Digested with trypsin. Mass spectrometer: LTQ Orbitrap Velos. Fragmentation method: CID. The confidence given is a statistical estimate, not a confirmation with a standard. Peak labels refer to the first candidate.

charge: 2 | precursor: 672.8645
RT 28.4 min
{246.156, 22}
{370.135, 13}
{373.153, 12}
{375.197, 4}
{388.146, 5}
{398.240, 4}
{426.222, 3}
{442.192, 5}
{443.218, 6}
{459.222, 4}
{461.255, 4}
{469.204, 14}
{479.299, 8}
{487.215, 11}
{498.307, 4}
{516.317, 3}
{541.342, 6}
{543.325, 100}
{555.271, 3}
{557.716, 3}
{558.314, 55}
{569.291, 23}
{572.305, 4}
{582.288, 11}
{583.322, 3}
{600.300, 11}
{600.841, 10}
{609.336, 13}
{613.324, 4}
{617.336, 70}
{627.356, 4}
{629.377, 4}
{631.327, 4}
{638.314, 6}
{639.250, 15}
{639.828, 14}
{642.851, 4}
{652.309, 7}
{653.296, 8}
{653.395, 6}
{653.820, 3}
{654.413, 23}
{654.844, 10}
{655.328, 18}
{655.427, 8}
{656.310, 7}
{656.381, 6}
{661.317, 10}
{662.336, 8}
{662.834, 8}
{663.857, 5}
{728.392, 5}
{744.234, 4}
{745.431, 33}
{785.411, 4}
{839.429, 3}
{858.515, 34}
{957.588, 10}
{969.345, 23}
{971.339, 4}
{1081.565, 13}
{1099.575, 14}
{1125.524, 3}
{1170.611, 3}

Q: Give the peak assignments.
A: 246.156 -> y_2, 375.197 -> y_3, 617.336 -> y_6, 745.431 -> y_7, 858.515 -> y_8, 957.588 -> y_9, 479.299 -> y_9++, 543.325 -> y_11++, 600.841 -> y_12++, 388.146 -> b_5, 487.215 -> b_6, 600.300 -> b_7, 728.392 -> b_8, 785.411 -> b_9, 1099.575 -> b_12, 1170.611 -> b_13, 370.135 -> b_5-H2O, 469.204 -> b_6-H2O, 582.288 -> b_7-H2O, 1081.565 -> b_12-H2O, 459.222 -> a_6, 572.305 -> a_7, 663.857 -> precursor-H2O++

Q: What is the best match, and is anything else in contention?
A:
1. SGN(deam)GAVLKGGKEAR [0.99]

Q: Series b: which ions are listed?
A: b5, b6, b7, b8, b9, b12 and b13.